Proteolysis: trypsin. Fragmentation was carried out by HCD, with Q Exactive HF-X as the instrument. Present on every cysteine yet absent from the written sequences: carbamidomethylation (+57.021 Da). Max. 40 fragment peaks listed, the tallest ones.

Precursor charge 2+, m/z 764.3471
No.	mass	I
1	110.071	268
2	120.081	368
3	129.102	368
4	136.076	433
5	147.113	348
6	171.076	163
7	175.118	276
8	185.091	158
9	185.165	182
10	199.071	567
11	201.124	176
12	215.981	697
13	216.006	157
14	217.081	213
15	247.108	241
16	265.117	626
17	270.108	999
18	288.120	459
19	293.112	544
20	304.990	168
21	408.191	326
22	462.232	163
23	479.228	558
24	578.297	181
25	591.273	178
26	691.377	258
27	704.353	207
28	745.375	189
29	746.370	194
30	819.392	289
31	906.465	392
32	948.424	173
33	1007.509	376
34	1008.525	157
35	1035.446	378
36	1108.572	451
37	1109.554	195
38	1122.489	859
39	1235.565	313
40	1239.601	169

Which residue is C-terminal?
Residue: arginine (R).

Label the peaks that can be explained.
* 136.076 = imm Y
* 175.118 = y1
* 265.117 = a2
* 270.108 = internal-EAS-H2O
* 288.120 = internal-EAS
* 293.112 = b2
* 462.232 = y4
* 591.273 = y5
* 704.353 = y6
* 819.392 = y7
* 948.424 = y8
* 1035.446 = y9
* 1122.489 = y10
* 1235.565 = y11

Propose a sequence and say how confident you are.
EYLSSEDIEEASR
Estimated probability: 99%

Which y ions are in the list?
y1, y4, y5, y6, y7, y8, y9, y10 and y11.

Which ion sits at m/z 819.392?
At m/z 819.392: y7, corresponding to the last 7 residues (DIEEASR), charge 1+.